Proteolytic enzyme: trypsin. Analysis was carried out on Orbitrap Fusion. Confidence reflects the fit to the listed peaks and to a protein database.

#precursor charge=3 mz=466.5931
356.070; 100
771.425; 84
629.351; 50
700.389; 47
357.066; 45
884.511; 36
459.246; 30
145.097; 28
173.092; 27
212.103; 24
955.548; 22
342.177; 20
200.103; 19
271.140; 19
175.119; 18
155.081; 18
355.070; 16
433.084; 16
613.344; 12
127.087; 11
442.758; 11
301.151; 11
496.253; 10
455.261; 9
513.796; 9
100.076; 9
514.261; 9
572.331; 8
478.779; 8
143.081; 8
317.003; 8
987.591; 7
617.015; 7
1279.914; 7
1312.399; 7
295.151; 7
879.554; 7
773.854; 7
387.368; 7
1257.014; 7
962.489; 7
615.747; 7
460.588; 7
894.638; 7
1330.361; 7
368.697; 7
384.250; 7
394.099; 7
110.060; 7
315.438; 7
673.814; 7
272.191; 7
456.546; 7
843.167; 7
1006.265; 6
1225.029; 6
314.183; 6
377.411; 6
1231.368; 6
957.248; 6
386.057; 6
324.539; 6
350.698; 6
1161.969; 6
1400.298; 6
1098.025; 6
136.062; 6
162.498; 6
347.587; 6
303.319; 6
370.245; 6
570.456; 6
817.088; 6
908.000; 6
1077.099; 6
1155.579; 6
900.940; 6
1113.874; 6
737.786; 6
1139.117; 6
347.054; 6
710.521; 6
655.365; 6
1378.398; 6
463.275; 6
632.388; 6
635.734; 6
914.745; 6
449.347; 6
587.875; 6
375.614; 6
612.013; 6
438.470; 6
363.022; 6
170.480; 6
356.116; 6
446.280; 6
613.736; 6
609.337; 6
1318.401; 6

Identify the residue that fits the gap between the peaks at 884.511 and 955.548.
The peaks are 71.037 apart, matching alanine (A) with residue mass 71.037.

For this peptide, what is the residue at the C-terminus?
Arginine, symbol R.

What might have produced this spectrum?
ATGAAAALAAGIFHR
Posterior probability: 99%

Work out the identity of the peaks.
y7 = 771.425, y5 = 629.351, y6 = 700.389, y8 = 884.511, y3 = 459.246, a2 = 145.097, b2 = 173.092, b3-H2O = 212.103, y9 = 955.548, internal GAA = 200.103, internal GAAA = 271.140, y1 = 175.119, b2-H2O = 155.081, y13²⁺ = 613.344, y8²⁺ = 442.758, b4 = 301.151, b7-H2O = 496.253, y10²⁺ = 513.796, b7 = 514.261, y4 = 572.331, internal AA = 143.081, y2-NH3 = 295.151, prec-H2O³⁺ = 460.588, y6²⁺ = 350.698, b8-H2O = 609.337